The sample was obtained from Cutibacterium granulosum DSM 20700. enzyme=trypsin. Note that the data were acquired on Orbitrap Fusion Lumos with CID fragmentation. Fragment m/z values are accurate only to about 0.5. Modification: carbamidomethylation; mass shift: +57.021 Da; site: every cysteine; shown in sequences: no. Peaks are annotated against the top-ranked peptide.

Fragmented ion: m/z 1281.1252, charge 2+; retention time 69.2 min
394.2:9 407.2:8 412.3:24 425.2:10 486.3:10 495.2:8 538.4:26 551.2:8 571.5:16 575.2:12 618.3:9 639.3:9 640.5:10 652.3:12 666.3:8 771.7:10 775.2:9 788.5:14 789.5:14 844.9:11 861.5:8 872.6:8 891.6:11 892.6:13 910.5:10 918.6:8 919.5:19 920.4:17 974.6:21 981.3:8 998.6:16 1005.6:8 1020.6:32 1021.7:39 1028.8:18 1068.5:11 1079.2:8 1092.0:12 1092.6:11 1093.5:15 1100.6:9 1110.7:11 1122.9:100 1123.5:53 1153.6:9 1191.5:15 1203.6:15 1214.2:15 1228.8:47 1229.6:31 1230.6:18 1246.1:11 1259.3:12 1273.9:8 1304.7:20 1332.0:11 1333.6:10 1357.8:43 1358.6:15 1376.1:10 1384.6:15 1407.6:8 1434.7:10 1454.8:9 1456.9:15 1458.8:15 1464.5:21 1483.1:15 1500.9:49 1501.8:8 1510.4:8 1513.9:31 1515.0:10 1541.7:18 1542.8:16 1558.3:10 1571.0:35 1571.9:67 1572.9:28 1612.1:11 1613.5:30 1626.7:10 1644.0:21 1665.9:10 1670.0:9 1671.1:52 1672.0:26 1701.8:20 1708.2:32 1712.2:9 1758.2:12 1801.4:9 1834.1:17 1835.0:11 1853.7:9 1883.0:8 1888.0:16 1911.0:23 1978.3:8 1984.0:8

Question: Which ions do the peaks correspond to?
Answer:
* 425.2 = y3
* 538.4 = y4
* 788.5 = y6
* 919.5 = y7
* 1020.6 = y8
* 1228.8 = y10
* 1357.8 = y11
* 1456.9 = y12
* 1513.9 = y13
* 1571.0 = y14
* 1670.0 = y15
* 981.3 = y17++
* 1122.9 = y20++
* 892.6 = b7
* 1541.7 = b14
* 1911.0 = b17
* 974.6 = b8-NH3
* 486.3 = a4
* 1883.0 = a17
* 1229.6 = y10 13C
* 1358.6 = y11 13C
* 1515.0 = y13 13C
* 1542.8 = b14 13C

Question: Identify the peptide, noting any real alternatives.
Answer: WMPVSQYVGGVEHATMHLLYSR - high